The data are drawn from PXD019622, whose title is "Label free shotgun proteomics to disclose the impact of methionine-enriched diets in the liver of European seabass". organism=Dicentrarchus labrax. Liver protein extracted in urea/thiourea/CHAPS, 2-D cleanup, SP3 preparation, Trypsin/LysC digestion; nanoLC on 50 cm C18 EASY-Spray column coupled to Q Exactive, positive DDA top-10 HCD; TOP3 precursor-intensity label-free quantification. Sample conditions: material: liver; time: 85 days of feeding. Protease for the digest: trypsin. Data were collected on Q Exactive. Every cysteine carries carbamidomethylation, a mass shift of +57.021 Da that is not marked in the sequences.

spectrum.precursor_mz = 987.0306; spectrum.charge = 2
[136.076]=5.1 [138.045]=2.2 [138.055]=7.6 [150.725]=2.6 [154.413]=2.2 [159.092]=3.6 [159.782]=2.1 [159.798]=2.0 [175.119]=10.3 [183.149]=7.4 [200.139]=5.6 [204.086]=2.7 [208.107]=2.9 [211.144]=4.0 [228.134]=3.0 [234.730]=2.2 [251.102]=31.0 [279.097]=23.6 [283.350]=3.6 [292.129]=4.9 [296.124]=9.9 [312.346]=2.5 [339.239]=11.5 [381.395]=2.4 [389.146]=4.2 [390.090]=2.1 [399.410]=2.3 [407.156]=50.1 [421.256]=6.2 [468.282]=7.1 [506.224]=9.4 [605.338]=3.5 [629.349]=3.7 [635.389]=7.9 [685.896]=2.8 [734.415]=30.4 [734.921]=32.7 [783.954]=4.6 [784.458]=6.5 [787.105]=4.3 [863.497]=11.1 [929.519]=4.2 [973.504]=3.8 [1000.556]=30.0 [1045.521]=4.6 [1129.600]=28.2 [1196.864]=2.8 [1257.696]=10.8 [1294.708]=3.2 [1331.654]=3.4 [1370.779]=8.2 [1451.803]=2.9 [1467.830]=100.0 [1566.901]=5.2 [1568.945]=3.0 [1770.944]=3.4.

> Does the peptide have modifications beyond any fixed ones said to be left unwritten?
None to report.

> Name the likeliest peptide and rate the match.
DYQVPLKEHEVTIFVR
ID confidence: secure

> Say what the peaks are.
| m/z | ion |
|---|---|
| 1467.83 | y12 |
| 407.16 | b3 |
| 734.92 | y12 2+ M+1 |
| 251.10 | a2 |
| 734.42 | y12 2+ |
| 1000.56 | y8 |
| 1129.60 | y9 |
| 279.10 | b2 |
| 339.24 | int(PLK) |
| 863.50 | y7 |
| 1257.70 | y10 |
| 175.12 | y1 |
| 506.22 | b4 |
| 1370.78 | y11 |
| 635.39 | y5 |
| 183.15 | int(PL-CO) |
| 468.28 | int(PLKE) |
| 784.46 | y13 2+ M+1 |
| 421.26 | y3 |
| 200.14 | int(QV-CO) |
| 1566.90 | y13 |
| 136.08 | Y immonium |
| 292.13 | int(YQ) |
| 783.95 | y13 2+ |
| 389.15 | b3-H2O |
| 929.52 | y15 2+ |
| 211.14 | int(PL) |
| 973.50 | b8 |
| 629.35 | y10 2+ |
| 605.34 | int(PLKEH) |
| 228.13 | int(QV) |
| 685.90 | y11 2+ |

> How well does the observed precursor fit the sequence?
Theoretical m/z 987.0282; mass error +2.4 ppm.

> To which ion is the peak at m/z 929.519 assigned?
The peak at m/z 929.519 is assigned to y15 2+, which represents the last 15 residues (YQVPLKEHEVTIFVR), charge 2+.

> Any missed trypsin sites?
1 missed: after K7.